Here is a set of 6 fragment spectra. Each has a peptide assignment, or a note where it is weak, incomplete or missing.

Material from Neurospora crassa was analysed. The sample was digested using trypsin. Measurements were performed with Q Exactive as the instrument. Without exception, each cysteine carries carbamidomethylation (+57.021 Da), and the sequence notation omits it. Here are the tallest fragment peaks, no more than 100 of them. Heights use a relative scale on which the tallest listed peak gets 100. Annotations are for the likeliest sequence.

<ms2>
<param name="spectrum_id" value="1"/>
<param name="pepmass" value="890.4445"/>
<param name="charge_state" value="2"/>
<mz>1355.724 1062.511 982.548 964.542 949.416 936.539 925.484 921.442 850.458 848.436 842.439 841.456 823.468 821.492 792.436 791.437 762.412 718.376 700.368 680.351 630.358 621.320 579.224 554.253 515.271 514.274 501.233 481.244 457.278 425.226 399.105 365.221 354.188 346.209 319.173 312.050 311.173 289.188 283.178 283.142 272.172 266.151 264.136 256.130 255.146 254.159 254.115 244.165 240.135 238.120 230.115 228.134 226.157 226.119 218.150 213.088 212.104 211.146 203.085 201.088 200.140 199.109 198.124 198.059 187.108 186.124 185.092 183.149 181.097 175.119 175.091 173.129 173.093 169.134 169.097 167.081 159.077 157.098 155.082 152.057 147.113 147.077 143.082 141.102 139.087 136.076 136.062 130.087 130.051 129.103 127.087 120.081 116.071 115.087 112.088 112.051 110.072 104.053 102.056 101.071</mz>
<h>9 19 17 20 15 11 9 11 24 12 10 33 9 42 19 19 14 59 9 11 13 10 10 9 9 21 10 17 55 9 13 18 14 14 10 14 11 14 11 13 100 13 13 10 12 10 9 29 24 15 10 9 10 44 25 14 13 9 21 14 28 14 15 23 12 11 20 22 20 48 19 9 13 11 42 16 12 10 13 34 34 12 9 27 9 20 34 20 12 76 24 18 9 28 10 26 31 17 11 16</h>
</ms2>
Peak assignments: 101.071 = imm(Q), 112.088 = imm(R-NH3), 129.103 = y1-H2O+, 130.087 = y1-NH3+, 147.113 = y1+, 200.140 = y2-H2O+, 218.150 = y2+, 289.188 = y3+, 346.209 = y4+, 354.188 = b4-H3PO4+, 425.226 = b5-H3PO4+, 621.320 = y7+, 700.368 = y8-H2O+, 718.376 = y8+, 841.456 = prec-H3PO4++, 964.542 = b10-H3PO4+, 1062.511 = b10+
Best hit: GGRT[+79.9663]AAQNIIPSSTGAAK, 99%

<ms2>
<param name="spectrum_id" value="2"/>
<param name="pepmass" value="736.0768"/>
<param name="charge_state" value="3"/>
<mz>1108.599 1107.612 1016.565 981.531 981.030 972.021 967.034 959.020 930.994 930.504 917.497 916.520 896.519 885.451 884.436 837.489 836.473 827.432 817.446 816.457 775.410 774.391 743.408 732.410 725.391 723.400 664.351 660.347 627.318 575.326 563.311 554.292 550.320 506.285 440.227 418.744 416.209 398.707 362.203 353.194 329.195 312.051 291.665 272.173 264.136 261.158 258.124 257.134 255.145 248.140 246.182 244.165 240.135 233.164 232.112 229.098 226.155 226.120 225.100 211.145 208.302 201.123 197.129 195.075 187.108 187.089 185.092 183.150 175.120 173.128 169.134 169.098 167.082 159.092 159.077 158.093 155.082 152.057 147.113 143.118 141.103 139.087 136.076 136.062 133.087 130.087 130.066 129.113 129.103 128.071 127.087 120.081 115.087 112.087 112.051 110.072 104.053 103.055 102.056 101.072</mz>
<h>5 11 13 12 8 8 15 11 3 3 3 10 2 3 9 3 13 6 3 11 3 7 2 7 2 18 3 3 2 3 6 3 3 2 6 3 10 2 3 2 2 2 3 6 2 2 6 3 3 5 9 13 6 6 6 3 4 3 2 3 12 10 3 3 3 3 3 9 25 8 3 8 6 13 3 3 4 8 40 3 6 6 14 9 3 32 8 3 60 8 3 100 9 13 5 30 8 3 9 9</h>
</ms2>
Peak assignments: 104.053 = imm(M), 112.087 = imm(R-NH3), 129.103 = y1-H2O+, 129.113 = imm(R), 130.087 = y1-NH3+, 147.113 = y1+, 232.112 = a2+, 246.182 = y2+, 257.134 = b4++, 353.194 = b6-H2O++, 362.203 = b6++, 416.209 = b3+, 418.744 = b7++, 550.320 = y10++, 575.326 = y5+, 723.400 = b6+, 732.410 = b13++, 743.408 = y7+, 816.457 = b15++, 836.473 = b7+, 930.504 = b17++, 972.021 = b18-H2O++, 981.030 = b18++, 981.531 = b18++ M+1, 1107.612 = b10+
Best hit: CVRPPIIVGDISRPAPMTVK, 99%

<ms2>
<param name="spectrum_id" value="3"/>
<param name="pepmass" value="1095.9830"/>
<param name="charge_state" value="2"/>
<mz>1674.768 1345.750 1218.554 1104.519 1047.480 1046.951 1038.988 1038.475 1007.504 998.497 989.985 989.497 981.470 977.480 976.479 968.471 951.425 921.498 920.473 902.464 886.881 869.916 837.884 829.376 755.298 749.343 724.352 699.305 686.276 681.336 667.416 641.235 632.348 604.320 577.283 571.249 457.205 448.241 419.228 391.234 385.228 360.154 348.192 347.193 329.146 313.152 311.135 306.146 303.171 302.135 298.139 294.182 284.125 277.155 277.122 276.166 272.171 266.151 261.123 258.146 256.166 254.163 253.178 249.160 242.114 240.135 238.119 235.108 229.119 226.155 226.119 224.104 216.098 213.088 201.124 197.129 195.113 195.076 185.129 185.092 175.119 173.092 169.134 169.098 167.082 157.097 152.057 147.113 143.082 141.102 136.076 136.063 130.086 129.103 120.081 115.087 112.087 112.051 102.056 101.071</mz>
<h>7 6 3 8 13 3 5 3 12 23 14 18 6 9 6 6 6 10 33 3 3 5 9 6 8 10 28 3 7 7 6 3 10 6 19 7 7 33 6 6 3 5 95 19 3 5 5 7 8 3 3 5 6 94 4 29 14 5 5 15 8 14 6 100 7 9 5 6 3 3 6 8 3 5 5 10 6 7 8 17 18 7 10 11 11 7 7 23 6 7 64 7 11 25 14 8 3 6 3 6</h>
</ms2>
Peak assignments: 101.071 = imm(Q), 102.056 = imm(E), 115.087 = AA-CO internal, 120.081 = imm(F), 129.103 = y1-H2O+, 130.086 = y1-NH3+, 136.076 = imm(Y), 141.102 = AP-CO internal, 143.082 = AA internal, 147.113 = y1+, 157.097 = PS-CO internal, 167.082 = PS-H2O internal, 169.098 = AP internal, 169.134 = PV-CO internal, 173.092 = TA internal, 185.092 = PS internal, 185.129 = IA internal, 197.129 = PV internal, 216.098 = SQ internal, 224.104 = PSG-H2O internal, 240.135 = AAP internal, 242.114 = PSG internal, 249.160 = a2+, 256.166 = IAA internal, 258.146 = y2-H2O+, 277.155 = b2+, 284.125 = ETA-H2O internal, 302.135 = ETA internal, 313.152 = APSG internal, 329.146 = PSGS internal, 347.193 = y3+, 348.192 = b3+, 360.154 = SGSQ internal, 391.234 = a4+, 419.228 = b4+, 448.241 = y4+, 457.205 = PSGSQ internal, 571.249 = PSGSQN internal, 577.283 = y5+, 724.352 = y6+, 837.884 = y16-H3PO4++, 886.881 = y16++, 902.464 = y8-H2O+, 920.473 = y8+, 989.497 = y9-H3PO4+, 1104.519 = y10-H3PO4+, 1218.554 = y11-H3PO4+, 1674.768 = y16-H3PO4+
Best hit: YIAAPSGSQNDS[+79.9663]PVFETAEK, 90% / YIAAPSGS[+79.9663]QNDSPVFETAEK, 5%
The doubt is over which residue is modified.

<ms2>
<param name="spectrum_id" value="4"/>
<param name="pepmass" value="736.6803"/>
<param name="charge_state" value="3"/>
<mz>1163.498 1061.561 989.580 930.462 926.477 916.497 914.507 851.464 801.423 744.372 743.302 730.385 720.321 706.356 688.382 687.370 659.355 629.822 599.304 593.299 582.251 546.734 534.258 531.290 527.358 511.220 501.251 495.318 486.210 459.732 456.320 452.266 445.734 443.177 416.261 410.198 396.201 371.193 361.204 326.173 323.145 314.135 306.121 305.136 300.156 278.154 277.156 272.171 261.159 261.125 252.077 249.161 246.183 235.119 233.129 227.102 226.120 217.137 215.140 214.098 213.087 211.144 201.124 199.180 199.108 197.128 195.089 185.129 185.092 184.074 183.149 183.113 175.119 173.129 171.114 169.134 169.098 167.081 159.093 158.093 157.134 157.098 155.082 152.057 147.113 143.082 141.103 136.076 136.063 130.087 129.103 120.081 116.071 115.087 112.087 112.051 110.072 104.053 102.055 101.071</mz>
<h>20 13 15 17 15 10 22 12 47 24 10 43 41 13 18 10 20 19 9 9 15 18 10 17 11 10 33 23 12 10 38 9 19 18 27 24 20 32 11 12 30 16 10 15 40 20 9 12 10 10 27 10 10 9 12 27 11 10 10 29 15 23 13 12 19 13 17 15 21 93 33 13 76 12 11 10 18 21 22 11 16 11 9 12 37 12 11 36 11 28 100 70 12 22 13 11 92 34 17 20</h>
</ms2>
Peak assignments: 101.071 = imm(Q), 102.055 = imm(E), 104.053 = imm(M), 112.087 = imm(R-NH3), 136.076 = imm(Y), 158.093 = y1-NH3+, 175.119 = y1+, 416.261 = y4+, 511.220 = b9++, 531.290 = y5+, 546.734 = b10++, 582.251 = b11++, 730.385 = y7+, 743.302 = b7-H2O+, 801.423 = y8+, 914.507 = y9+, 1163.498 = b11+
Best hit: ADRDESSPYAAMLAAQDVAAR, 99%

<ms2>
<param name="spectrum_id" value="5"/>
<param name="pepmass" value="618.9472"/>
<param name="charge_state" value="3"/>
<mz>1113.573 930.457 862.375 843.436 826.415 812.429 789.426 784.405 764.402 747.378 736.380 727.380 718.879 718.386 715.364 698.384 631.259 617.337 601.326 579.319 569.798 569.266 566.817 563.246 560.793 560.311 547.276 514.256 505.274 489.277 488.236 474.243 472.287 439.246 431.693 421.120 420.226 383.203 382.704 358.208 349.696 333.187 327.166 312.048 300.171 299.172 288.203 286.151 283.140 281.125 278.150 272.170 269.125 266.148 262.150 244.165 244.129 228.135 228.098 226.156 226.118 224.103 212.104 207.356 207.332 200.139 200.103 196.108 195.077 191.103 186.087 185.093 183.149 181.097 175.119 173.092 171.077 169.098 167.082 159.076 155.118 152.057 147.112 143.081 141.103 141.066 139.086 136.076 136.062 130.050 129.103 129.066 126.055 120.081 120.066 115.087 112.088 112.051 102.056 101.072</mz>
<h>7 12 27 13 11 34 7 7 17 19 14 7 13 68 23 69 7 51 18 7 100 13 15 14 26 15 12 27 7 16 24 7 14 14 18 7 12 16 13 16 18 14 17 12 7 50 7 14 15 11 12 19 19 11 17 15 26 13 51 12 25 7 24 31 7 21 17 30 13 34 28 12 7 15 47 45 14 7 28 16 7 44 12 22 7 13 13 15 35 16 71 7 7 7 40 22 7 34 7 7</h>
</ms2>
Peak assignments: 112.088 = imm(R-NH3), 175.119 = y1+, 200.139 = b2+, 228.135 = b5++, 262.150 = y2+, 300.171 = y6-H2O++, 358.208 = b4+, 489.277 = y4+, 560.311 = y5+, 617.337 = y6+, 718.386 = y7+, 789.426 = y8+, 843.436 = y9-NH3+
Best hit: KASAPS[+79.9663]SNGDAATGANISR, 50% / KASAPSS[+79.9663]NGDAATGANISR, 30% / KAS[+79.9663]APSSNGDAATGANISR, 10%
The doubt is over which residue is modified.

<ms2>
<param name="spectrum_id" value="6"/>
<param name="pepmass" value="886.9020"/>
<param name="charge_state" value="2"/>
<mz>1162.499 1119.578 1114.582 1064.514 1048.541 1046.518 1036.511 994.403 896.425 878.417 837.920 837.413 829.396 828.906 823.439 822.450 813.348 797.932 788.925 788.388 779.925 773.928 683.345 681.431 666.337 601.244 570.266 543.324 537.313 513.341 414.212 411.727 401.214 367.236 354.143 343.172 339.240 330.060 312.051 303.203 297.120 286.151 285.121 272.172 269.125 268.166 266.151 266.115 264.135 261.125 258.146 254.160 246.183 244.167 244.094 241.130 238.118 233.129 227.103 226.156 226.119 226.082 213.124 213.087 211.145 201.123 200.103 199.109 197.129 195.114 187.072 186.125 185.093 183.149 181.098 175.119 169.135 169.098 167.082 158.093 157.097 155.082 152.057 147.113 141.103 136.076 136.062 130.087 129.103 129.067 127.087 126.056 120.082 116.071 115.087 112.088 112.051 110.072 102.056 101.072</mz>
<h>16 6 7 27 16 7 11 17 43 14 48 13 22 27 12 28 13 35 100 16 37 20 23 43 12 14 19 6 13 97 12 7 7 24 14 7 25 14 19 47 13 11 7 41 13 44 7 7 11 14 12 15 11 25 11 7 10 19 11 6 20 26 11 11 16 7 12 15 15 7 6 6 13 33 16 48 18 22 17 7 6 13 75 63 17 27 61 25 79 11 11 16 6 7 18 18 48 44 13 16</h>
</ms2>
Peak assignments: 102.056 = imm(E), 112.088 = imm(R-NH3), 129.103 = y1-H2O+, 130.087 = y1-NH3+, 147.113 = y1+, 246.183 = y2+, 258.146 = ISG internal, 266.151 = PAP internal, 268.166 = PLG internal, 303.203 = y3+, 343.172 = b3+, 367.236 = PLGV internal, 414.212 = b4+, 513.341 = y5+, 570.266 = b6-H3PO4+, 681.431 = y7+, 683.345 = b7-H3PO4+, 837.920 = prec-H3PO4++, 994.403 = b10-H3PO4+, 1162.499 = b12-H3PO4+
Best hit: RGEASS[+79.9663]ISGS[+79.9663]PAPLGVK, 30% / RGEAS[+79.9663]SISGS[+79.9663]PAPLGVK, 30% / RGEAS[+79.9663]SIS[+79.9663]GSPAPLGVK, 15% / RGEASSIS[+79.9663]GS[+79.9663]PAPLGVK, 10%
The doubt is over which residue is modified.